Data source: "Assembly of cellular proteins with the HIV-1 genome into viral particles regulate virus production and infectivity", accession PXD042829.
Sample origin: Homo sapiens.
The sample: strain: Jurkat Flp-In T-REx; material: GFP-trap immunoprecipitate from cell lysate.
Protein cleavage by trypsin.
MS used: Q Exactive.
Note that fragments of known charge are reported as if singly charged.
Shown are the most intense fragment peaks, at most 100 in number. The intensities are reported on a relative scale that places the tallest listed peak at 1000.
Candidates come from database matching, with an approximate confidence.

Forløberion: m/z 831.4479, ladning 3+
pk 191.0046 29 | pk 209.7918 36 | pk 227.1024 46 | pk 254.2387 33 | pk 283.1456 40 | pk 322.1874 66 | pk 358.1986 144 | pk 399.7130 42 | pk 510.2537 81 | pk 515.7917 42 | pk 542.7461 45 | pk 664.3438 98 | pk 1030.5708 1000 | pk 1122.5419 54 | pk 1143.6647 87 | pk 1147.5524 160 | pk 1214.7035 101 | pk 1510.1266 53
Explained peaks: 322.1874 is y2 +FR | 1030.5708 is y9 | 515.7917 is y9^2+ | 1143.6647 is y10 +L | 1214.7035 is y11 +A | 283.1456 is b4 | 664.3438 is b9 | 1147.5524 is b14-18
Peptide call: GAGPGPGGLQSGQTIALPAQGLIEFR - 0.60 / something unlisted - 0.40